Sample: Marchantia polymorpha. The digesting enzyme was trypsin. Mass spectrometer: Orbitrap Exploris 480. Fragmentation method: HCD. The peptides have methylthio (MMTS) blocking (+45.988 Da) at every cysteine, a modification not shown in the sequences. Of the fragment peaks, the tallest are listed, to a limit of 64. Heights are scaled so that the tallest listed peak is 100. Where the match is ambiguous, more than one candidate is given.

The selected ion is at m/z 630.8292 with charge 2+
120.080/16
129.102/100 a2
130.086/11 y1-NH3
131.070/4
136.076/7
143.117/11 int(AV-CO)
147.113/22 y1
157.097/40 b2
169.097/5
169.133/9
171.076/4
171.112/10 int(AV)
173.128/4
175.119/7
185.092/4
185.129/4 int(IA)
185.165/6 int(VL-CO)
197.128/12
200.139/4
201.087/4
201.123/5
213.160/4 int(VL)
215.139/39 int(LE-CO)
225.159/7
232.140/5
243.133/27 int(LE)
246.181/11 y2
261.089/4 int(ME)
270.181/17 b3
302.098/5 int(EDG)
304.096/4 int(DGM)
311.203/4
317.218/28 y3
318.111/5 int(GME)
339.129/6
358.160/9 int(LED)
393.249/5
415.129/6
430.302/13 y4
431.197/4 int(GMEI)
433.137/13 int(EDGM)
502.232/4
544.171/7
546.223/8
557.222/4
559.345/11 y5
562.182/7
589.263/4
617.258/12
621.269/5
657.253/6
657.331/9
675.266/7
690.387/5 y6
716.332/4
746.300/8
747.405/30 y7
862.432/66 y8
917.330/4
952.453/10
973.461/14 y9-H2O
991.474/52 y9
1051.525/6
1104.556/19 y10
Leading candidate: GVLEDGMEIAVK - very high
Monoisotopic mass: 1259.6431 Da
Mass error: +0.6 ppm
Intensity explained: 72%
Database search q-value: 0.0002
Residues whose order the peaks leave open: G1-V2